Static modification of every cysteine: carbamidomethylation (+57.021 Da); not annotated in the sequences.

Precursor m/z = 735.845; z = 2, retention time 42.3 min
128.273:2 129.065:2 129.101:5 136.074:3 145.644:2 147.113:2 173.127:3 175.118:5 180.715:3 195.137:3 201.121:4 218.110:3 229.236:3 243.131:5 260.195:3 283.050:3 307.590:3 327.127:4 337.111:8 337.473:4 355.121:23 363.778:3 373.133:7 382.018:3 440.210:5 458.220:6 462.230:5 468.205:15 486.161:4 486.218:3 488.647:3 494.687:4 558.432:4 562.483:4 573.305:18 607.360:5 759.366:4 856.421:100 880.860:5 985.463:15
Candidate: (pyro)-QSSSLEPADGQNVR
P(correct): 90%
Mods: cyclisation to pyroglutamate on the N-terminus
Elemental formula: C59H95N19O25
Bond coverage: 6 of 13
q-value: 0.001
Organism: Saccharomyces cerevisiae
Annotation: 173.13 internal SL-CO, 175.12 y1, 201.12 internal SL, 243.13 internal LE, 355.12 b4-H2O, 373.13 b4, 458.22 a5, 468.21 b5-H2O, 486.22 b5, 573.31 y5, 759.37 y7, 856.42 y8, 985.46 y9

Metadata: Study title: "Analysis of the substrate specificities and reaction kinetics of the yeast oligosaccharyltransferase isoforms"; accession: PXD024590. The sample derives from Saccharomyces cerevisiae. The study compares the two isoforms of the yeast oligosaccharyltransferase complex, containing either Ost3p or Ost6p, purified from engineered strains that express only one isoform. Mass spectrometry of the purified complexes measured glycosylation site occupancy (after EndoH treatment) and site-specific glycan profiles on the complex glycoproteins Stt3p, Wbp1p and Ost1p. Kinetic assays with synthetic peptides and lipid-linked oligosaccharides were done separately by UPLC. Immunopurified OST complexes (Ost4-1D4 tag) digested by FASP with trypsin; for site occupancy, peptides deglycosylated with EndoH; C18 ZipTip desalting; nanoLC C18 on Q Exactive, HCD data-dependent MS/MS (400–2000 m/z for occupancy, 800–2000 m/z for glycoprofiling). Conditions of this sample: strain: BY4742 derivative; material: purified oligosaccharyltransferase complex; genotype: OST3 complex only (ost6 deletion, OST3 overexpression, OST4-1D4 tag); extract: tryptic peptides, EndoH deglycosylated. For digestion, trypsin was used. Tandem mass spectra were obtained on Q Exactive by means of HCD fragmentation.